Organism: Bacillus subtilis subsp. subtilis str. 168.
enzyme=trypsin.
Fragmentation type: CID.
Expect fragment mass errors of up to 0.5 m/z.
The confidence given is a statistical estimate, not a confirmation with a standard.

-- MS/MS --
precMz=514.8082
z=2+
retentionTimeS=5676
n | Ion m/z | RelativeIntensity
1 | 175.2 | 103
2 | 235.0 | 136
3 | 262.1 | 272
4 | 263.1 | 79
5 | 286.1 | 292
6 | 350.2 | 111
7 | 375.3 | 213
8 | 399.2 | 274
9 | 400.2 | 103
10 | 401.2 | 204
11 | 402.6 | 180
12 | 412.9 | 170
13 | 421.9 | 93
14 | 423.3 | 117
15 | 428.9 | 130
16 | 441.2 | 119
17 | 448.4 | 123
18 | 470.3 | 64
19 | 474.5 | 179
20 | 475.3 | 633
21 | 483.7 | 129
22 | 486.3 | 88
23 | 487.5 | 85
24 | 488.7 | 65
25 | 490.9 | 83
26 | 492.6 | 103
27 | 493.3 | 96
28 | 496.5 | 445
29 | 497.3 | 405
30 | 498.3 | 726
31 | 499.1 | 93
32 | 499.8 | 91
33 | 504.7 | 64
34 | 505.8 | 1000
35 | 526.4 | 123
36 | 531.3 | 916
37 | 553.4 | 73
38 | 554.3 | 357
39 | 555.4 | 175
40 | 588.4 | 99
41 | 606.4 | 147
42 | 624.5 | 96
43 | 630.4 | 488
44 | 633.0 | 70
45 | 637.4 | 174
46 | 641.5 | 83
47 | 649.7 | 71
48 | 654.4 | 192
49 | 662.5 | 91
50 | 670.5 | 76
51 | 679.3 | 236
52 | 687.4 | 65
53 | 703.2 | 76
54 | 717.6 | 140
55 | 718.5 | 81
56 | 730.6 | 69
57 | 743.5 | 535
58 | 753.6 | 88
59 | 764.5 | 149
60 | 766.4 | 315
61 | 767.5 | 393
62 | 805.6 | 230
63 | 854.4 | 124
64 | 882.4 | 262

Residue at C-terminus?
R, that is, arginine.

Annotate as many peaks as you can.
175.2 y_1 | 262.1 y_2 | 286.1 b_3 | 375.3 y_3 | 399.2 b_4 | 400.2 b_4 M+1 | 421.9 y_8++ | 470.3 a_5 | 474.5 y_4 | 498.3 b_5 | 499.1 b_5 M+1 | 505.8 precursor-H2O++ | 531.3 y_5 | 630.4 y_6 | 654.4 b_7 | 743.5 y_7 | 767.5 b_8 | 854.4 b_9

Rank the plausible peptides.
1. DAVLVGVLSR (prob. 99%)

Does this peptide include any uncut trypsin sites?
Zero missed sites.

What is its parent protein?
Transcriptional repressor CcpN (ccpN, O34994), residues 117 to 126.